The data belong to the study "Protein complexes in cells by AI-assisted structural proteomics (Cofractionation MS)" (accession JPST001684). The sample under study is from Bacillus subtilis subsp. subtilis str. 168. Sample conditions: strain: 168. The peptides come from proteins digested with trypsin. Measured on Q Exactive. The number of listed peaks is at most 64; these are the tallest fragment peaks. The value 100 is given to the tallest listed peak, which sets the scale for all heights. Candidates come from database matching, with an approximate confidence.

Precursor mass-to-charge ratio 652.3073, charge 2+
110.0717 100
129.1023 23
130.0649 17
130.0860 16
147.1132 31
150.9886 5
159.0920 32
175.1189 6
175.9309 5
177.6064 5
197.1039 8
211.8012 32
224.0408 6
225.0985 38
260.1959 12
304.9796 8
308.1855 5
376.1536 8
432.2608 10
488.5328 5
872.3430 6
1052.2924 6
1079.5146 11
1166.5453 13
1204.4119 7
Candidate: HSYGPSQDWVK - 0.90
Mods: none
Theoretical neutral mass: 1302.5993 Da
Mass error: +0.6 ppm
Bond coverage: 4 of 10
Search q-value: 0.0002
Protein: GTP pyrophosphokinase (relA, O54408)
Location: 456-466
Measured neutral mass: 1302.600 Da
Residues whose order the peaks leave open: Y3-D8, W9-V10
Peak identities: {"y1": 147.11, "y3": 432.26, "y9": 1079.51, "y10": 1166.55, "b2": 225.10, "b8": 872.34, "y1-H2O": 129.10, "y1-NH3": 130.09, "a2": 197.10, "imm(H)": 110.07, "imm(W)": 159.09}